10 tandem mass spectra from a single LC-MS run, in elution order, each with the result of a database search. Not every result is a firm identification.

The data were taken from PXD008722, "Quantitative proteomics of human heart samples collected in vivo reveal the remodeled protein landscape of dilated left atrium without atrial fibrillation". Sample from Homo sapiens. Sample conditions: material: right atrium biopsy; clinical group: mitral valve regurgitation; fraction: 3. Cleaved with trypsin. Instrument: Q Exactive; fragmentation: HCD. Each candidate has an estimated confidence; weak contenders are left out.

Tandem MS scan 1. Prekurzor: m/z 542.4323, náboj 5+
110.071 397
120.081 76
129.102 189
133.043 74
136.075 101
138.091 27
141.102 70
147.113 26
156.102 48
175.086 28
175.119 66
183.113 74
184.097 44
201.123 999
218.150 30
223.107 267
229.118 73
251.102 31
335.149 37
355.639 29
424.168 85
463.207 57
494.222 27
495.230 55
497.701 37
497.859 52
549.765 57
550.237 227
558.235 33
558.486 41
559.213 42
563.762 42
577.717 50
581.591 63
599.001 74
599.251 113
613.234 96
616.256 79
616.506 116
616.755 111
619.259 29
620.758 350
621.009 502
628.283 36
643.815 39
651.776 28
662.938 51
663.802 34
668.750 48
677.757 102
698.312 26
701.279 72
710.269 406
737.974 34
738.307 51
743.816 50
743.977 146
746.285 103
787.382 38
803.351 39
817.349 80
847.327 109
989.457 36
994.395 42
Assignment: DLSYKDRHW(ox)HEAC(cam)FHC(cam)SQC(cam)R [tentative, 60%]; alternatively DLSYKDRH(ox)WHEAC(cam)FHC(cam)SQC(cam)R [speculative, 5%]; alternatively something else [speculative, 35%]
The fragments leave the site open.
Matched peaks (best match):
175.12 y_1
335.15 y_2
463.21 y_3
550.24 y_4
710.27 y_5
355.64 y_5²⁺
847.33 y_6
424.17 y_6²⁺
994.40 y_7
497.70 y_7²⁺
577.72 y_8²⁺
613.23 y_9²⁺
677.76 y_10²⁺
746.29 y_11²⁺
497.86 y_11³⁺
662.94 y_14³⁺
701.28 y_15³⁺
743.98 y_16³⁺
229.12 b_2
495.23 b_11³⁺
668.75 y_10-H2O²⁺
201.12 a_2
223.11 int(SY-CO)
251.10 int(SY)
494.22 int(SYKD)
110.07 immonium H
120.08 immonium F
133.04 immonium C(cam)
136.08 immonium Y

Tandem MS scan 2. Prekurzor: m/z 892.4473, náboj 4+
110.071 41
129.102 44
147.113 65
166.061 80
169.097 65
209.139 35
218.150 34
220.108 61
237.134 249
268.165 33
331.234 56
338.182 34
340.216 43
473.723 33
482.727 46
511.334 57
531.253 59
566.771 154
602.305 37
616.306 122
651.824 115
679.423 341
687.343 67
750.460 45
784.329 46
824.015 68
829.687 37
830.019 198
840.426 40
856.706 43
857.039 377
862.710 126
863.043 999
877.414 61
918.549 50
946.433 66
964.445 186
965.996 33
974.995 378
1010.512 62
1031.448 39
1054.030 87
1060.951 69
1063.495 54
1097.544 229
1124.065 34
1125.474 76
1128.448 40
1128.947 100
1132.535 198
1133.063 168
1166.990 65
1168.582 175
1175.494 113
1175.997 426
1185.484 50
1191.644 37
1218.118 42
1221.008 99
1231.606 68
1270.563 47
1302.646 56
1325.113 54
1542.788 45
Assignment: SRPQASSYSPAVAASSAPATHTSYSEGPAAPAPK(me)PR [speculative, 30%]; alternatively SRPQASSYSPAVAASSAPATHTSYSEGPAAPAPKPR(me) [speculative, 10%]; alternatively something else [tentative, 60%]
The fragments leave the site open.
Matched peaks (best match):
511.33 y_4
679.42 y_6
340.22 y_6²⁺
750.46 y_7
918.55 y_9
1191.64 y_12
1542.79 y_15
840.43 y_16²⁺
975.00 y_19²⁺
1010.51 y_20²⁺
1054.03 y_21²⁺
1097.54 y_22²⁺
1133.06 y_23²⁺
1168.58 y_24²⁺
1218.12 y_25²⁺
877.41 b_8
964.45 b_9
482.73 b_9²⁺
531.25 b_10²⁺
1132.54 b_11
566.77 b_11²⁺
1231.61 b_12
616.31 b_12²⁺
1302.65 b_13
651.82 b_13²⁺
687.34 b_14²⁺
1325.11 b_27²⁺
966.00 y_19-H2O²⁺
1124.07 y_23-H2O²⁺
946.43 b_9-H2O
473.72 b_9-H2O²⁺
169.10 int(PA)
268.17 int(PAV)
110.07 immonium H

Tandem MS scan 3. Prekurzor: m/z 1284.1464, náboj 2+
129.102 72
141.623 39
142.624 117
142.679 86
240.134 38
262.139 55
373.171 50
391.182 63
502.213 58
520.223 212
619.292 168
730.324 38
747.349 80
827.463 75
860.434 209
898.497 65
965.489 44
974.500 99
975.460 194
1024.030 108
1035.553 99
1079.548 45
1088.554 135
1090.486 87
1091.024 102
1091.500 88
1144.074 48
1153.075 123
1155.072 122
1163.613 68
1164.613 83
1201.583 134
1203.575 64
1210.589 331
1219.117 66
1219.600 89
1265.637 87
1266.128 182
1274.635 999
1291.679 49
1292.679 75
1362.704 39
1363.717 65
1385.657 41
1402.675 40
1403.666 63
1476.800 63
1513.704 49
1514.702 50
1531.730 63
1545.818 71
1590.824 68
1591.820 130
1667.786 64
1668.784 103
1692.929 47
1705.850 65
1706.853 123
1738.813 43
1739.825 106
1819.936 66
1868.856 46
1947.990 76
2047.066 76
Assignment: EKKALQEAHQQ(deam)ALDDLQVEEDK via the M+1 peak [tentative, 60%]; alternatively EKKALQEAHQQALDDLQVEEDK via the M+2 peak [speculative, 15%]; alternatively EKKALQEAHQ(deam)QALDDLQVEEDK via the M+1 peak [speculative, 15%]
The extra dalton could be deamidation or an isotope peak.
Matched peaks (best match):
262.14 y_2
391.18 y_3
520.22 y_4
619.29 y_5
747.35 y_6
860.43 y_7
975.46 y_8
1090.49 y_9
1203.58 y_10
1274.64 y_11
1403.67 y_12
1531.73 y_13
1668.78 y_14
1739.83 y_15
1868.86 y_16
1091.02 y_19²⁺
1155.07 y_20²⁺
1219.12 y_21²⁺
827.46 b_7
898.50 b_8
1035.55 b_9
1163.61 b_10
1292.68 b_11
1363.72 b_12
1476.80 b_13
1591.82 b_14
1706.85 b_15
1819.94 b_16
1947.99 b_17
974.50 b_17²⁺
2047.07 b_18
1024.03 b_18²⁺
1088.55 b_19²⁺
1153.08 b_20²⁺
1210.59 b_21²⁺
129.10 y_1-H2O
373.17 y_3-H2O
502.21 y_4-H2O
730.32 y_6-NH3
1385.66 y_12-H2O
1513.70 y_13-H2O
1514.70 y_13-NH3
240.13 b_2-H2O
965.49 b_17-H2O²⁺
1079.55 b_19-H2O²⁺
1144.07 b_20-H2O²⁺
1201.58 b_21-H2O²⁺
1164.61 b_10+i

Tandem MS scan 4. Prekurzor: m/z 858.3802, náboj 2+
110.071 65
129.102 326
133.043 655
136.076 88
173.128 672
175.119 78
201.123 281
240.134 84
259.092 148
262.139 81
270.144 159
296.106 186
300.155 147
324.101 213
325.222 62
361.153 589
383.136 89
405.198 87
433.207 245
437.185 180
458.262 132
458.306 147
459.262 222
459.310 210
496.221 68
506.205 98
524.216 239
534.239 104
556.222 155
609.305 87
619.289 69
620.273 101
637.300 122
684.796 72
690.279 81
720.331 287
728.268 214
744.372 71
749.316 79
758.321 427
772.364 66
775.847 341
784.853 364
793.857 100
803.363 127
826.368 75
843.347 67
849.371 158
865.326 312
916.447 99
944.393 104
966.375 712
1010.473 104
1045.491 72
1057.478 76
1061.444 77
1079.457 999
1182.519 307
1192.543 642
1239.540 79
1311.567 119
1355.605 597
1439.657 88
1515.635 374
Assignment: SLC(cam)YIITHGDEKEE, carrying a sodium ion in place of a proton (+21.982 Da) at an undetermined site [good, 90%]
Matched peaks:
405.20 y_3
534.24 y_4
728.27 y_6
865.33 y_7
966.38 y_8
1079.46 y_9
1192.54 y_10
1355.61 y_11
1515.64 y_12
758.32 y_12²⁺
201.12 b_2
361.15 b_3
524.22 b_4
637.30 b_5
1182.52 b_10
1311.57 b_11
1439.66 b_12
720.33 b_12²⁺
784.85 b_13²⁺
259.09 y_2-H2O
1061.44 y_9-H2O
749.32 y_12-H2O²⁺
506.21 b_4-H2O
619.29 b_5-H2O
775.85 b_13-H2O²⁺
173.13 a_2
496.22 a_4
609.31 a_5
849.37 precursor-H2O²⁺
296.11 int(C(cam)Y-CO)
324.10 int(C(cam)Y)
437.19 int(LC(cam)Y)
110.07 immonium H
133.04 immonium C(cam)
136.08 immonium Y

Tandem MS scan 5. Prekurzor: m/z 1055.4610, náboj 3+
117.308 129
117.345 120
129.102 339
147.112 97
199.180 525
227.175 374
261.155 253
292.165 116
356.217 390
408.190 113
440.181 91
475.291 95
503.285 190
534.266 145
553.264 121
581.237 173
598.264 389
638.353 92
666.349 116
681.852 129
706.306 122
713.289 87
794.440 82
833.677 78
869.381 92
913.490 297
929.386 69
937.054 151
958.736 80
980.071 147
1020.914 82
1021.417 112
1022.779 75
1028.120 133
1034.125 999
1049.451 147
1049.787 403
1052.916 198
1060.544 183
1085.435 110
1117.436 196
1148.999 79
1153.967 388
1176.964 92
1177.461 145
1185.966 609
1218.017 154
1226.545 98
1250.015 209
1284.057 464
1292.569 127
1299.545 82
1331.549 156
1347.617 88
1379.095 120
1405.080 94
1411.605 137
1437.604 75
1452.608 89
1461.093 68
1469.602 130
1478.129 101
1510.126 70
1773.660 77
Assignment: LIEFYKHESC(cam)GQC(cam)TPC(cam)REGVDW(kyn)M(ox)NK [good, 90%]
Molecular formula: C133H202N38O44S4; Monoisotopic mass: 3163.3620 Da; Mass error: -0.3 ppm
Matched peaks:
147.11 y_1
261.16 y_2
408.19 y_3
598.26 y_4
713.29 y_5
869.38 y_7
1411.61 y_11
706.31 y_11²⁺
929.39 y_15²⁺
1052.92 y_17²⁺
1117.44 y_18²⁺
1185.97 y_19²⁺
1250.02 y_20²⁺
1331.55 y_21²⁺
1405.08 y_22²⁺
937.05 y_22³⁺
1469.60 y_23²⁺
980.07 y_23³⁺
227.18 b_2
356.22 b_3
503.29 b_4
666.35 b_5
794.44 b_6
1060.54 b_8
1226.55 b_20²⁺
1284.06 b_21²⁺
1379.10 b_22²⁺
1452.61 b_23²⁺
129.10 y_1-H2O
534.27 y_4-CH4SO
581.24 y_4-NH3
1020.91 y_17-CH4SO²⁺
1085.44 y_18-CH4SO²⁺
1153.97 y_19-CH4SO²⁺
1176.96 y_19-H2O²⁺
1177.46 y_19-NH3²⁺
1218.02 y_20-CH4SO²⁺
1299.55 y_21-CH4SO²⁺
1437.60 y_23-CH4SO²⁺
1461.09 y_23-NH3²⁺
913.49 b_7-H2O
199.18 a_2
475.29 a_4
638.35 a_5
1034.13 precursor-CH4SO³⁺
1049.45 precursor-H2O³⁺
1049.79 precursor-NH3³⁺
292.17 int(YK)
440.18 int(EFY)
553.26 int(IEFY)
1021.42 y_17-CH4SO²⁺+i

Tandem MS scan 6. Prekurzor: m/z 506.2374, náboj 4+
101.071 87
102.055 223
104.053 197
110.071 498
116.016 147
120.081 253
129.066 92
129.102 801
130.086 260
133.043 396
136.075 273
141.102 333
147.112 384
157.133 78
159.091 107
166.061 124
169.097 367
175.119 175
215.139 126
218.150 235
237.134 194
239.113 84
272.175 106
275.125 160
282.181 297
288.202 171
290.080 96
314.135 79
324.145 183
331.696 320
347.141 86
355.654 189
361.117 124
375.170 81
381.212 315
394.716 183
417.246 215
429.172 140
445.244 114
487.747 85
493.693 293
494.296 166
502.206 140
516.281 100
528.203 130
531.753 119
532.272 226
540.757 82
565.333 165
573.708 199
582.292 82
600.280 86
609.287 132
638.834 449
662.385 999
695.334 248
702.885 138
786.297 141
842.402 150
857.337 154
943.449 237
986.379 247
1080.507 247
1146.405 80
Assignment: KHNN(deam)C(cam)MAEC(cam)LTPAIYAK [tentative, 50%]; alternatively KHN(deam)NC(cam)MAEC(cam)LTPAIYAK [tentative, 45%]
The fragments leave the site open.
Matched peaks (best match):
147.11 y_1
218.15 y_2
381.21 y_3
494.30 y_4
565.33 y_5
662.39 y_6
331.70 y_6²⁺
786.30 b_6
857.34 b_7
429.17 b_7²⁺
986.38 b_8
493.69 b_8²⁺
1146.41 b_9
573.71 b_9²⁺
129.10 y_1-H2O
130.09 y_1-NH3
239.11 b_4-H2O²⁺
282.18 int(PAI)
361.12 int(AEC(cam))
375.17 int(C(cam)LT)
445.24 int(PAIY)
516.28 int(PAIYA)
102.06 immonium E
104.05 immonium M
110.07 immonium H
133.04 immonium C(cam)
136.08 immonium Y

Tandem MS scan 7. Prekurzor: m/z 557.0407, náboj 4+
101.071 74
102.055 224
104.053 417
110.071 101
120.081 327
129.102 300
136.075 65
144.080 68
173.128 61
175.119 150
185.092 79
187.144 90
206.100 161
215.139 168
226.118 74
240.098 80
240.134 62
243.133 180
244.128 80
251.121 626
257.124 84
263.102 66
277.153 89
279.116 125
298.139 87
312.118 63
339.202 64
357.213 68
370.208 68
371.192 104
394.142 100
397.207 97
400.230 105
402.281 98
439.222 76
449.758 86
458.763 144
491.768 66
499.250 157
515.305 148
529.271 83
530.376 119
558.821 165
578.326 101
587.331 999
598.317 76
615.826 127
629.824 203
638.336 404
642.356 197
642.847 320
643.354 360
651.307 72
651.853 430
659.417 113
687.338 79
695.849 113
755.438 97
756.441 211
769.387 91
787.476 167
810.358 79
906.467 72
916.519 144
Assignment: LEQQVD(-h2o)DLEGSLEQEKKVR [tentative, 45%]; alternatively LEQQVDD(-h2o)LEGSLEQEKKVR [tentative, 40%]; alternatively something else [speculative, 15%]
The fragments leave the site open.
Matched peaks (best match):
175.12 y_1
402.28 y_3
530.38 y_4
659.42 y_5
787.48 y_6
916.52 y_7
458.76 y_7²⁺
515.31 y_8²⁺
558.82 y_9²⁺
587.33 y_10²⁺
651.85 y_11²⁺
243.13 b_2
371.19 b_3
499.25 b_4
598.32 b_5
810.36 b_7
449.76 y_7-H2O²⁺
578.33 y_10-H2O²⁺
642.85 y_11-H2O²⁺
215.14 a_2
312.12 int(VD(-h2o)D)
101.07 immonium Q
102.06 immonium E
643.35 y_11-H2O²⁺+i

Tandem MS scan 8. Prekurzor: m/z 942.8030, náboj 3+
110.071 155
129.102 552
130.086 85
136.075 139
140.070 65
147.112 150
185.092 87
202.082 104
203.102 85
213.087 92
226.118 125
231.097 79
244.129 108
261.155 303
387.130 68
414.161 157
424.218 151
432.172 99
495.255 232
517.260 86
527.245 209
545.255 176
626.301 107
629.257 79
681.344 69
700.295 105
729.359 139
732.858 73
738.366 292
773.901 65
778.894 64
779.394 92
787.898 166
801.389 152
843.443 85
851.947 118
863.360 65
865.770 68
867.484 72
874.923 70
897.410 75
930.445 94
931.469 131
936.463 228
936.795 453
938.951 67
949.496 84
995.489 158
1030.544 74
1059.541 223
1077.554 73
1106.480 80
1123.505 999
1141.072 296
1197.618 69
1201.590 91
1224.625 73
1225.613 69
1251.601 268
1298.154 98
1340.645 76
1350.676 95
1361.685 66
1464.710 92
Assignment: ETSNLYKLQFHNVKPEC(cam)LEAYNK via the M+1 peak [firm, 99%]
Molecular formula: C126H193N33O39S; Monoisotopic mass: 2824.3854 Da
Matched peaks:
147.11 y_1
261.16 y_2
424.22 y_3
495.26 y_4
897.41 y_7
1123.51 y_9
1251.60 y_10
626.30 y_10²⁺
1350.68 y_11
1464.71 y_12
732.86 y_12²⁺
801.39 y_13²⁺
874.92 y_14²⁺
938.95 y_15²⁺
995.49 y_16²⁺
1059.54 y_17²⁺
1141.07 y_18²⁺
1197.62 y_19²⁺
1298.15 y_21²⁺
865.77 y_21³⁺
231.10 b_2
432.17 b_4
545.26 b_5
949.50 b_8
1077.55 b_9
1224.63 b_10
1361.69 b_11
681.34 b_11²⁺
738.37 b_12²⁺
787.90 b_13²⁺
851.95 b_14²⁺
1201.59 b_20²⁺
129.10 y_1-H2O
130.09 y_1-NH3
244.13 y_2-NH3
1106.48 y_9-NH3
930.45 y_15-NH3²⁺
213.09 b_2-H2O
414.16 b_4-H2O
527.25 b_5-H2O
729.36 b_12-H2O²⁺
778.89 b_13-H2O²⁺
203.10 a_2
517.26 a_5
936.46 precursor-H2O³⁺
936.80 precursor-NH3³⁺
202.08 int(SN)
387.13 int(PEC(cam))
629.26 int(PEC(cam)LE)
700.30 int(PEC(cam)LEA)
110.07 immonium H
136.08 immonium Y
779.39 b_13-H2O²⁺+i

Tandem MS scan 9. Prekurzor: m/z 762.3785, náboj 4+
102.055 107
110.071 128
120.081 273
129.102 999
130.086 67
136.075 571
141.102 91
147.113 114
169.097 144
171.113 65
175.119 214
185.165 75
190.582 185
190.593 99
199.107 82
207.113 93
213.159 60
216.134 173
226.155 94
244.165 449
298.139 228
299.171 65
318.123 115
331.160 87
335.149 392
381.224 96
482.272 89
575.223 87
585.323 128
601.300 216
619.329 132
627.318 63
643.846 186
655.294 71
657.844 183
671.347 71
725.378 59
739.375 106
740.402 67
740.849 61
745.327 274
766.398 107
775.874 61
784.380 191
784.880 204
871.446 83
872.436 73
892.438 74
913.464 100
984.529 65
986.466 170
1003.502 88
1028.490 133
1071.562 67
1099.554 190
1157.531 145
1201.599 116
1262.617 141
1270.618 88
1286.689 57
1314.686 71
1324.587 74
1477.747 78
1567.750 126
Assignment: SKDMIIRGGENIYPAELEDFFHTHPK via the M+2 peak [firm, 99%]
Molecular formula: C137H206N36O41S; Monoisotopic mass: 3043.4862 Da
Matched peaks:
147.11 y_1
244.17 y_2
381.22 y_3
482.27 y_4
619.33 y_5
207.11 y_5³⁺
766.40 y_6
913.46 y_7
1028.49 y_8
1157.53 y_9
1270.62 y_10
1567.75 y_13
784.38 y_13²⁺
216.13 b_2
331.16 b_3
1201.60 b_11
601.30 b_11²⁺
1314.69 b_12
657.84 b_12²⁺
1477.75 b_13
739.38 b_13²⁺
129.10 y_1-H2O
130.09 y_1-NH3
226.16 y_2-H2O
199.11 b_2-NH3
671.35 b_6-NH3
1286.69 a_12
141.10 int(PA-CO)
169.10 int(PA)
298.14 int(PAE)
655.29 int(PAELED)
102.06 immonium E
110.07 immonium H
120.08 immonium F
136.08 immonium Y
784.88 y_13²⁺+i

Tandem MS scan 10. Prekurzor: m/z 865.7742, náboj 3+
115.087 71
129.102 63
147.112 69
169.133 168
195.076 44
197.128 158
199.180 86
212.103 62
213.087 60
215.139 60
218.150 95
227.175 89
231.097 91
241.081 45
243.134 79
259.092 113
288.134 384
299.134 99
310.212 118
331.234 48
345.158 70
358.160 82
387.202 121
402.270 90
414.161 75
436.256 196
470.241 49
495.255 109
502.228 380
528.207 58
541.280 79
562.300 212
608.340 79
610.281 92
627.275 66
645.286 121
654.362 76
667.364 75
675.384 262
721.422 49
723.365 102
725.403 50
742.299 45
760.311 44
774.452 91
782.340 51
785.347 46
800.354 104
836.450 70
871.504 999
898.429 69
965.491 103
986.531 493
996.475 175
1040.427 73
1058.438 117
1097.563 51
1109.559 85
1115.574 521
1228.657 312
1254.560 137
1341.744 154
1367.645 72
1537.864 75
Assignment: EEPW(kyn)VDPNSPVLLEDPVLC(cam)ALAK [good, 90%]
Molecular formula: C116H183N27O38S; Monoisotopic mass: 2594.2938 Da; Mass error: +2.7 ppm
Matched peaks:
147.11 y_1
218.15 y_2
331.23 y_3
402.27 y_4
562.30 y_5
675.38 y_6
774.45 y_7
871.50 y_8
436.26 y_8²⁺
986.53 y_9
1115.57 y_10
1228.66 y_11
1341.74 y_12
1537.86 y_14
259.09 b_2
645.29 b_5
760.31 b_6
1058.44 b_9
1254.56 b_11
1367.65 b_12
129.10 y_1-H2O
1097.56 y_10-H2O
241.08 b_2-H2O
528.21 b_4-H2O
627.28 b_5-H2O
742.30 b_6-H2O
1040.43 b_9-H2O
231.10 a_2
169.13 int(PV-CO)
197.13 int(PV)
199.18 int(LL-CO)
212.10 int(PN)
213.09 int(DP)
215.14 int(LE-CO)
227.18 int(LL)
243.13 int(LE)
288.13 int(PW(kyn))
299.13 int(PNS)
310.21 int(PVL)
345.16 int(LC(cam)A)
358.16 int(LED)
387.20 int(PW(kyn)V)
414.16 int(DPNS)
470.24 int(PVLC(cam))
495.26 int(PNSPV)
502.23 int(PW(kyn)VD)
541.28 int(PVLC(cam)A)
608.34 int(PNSPVL)
654.36 int(PVLC(cam)AL)
667.36 int(PVLLED)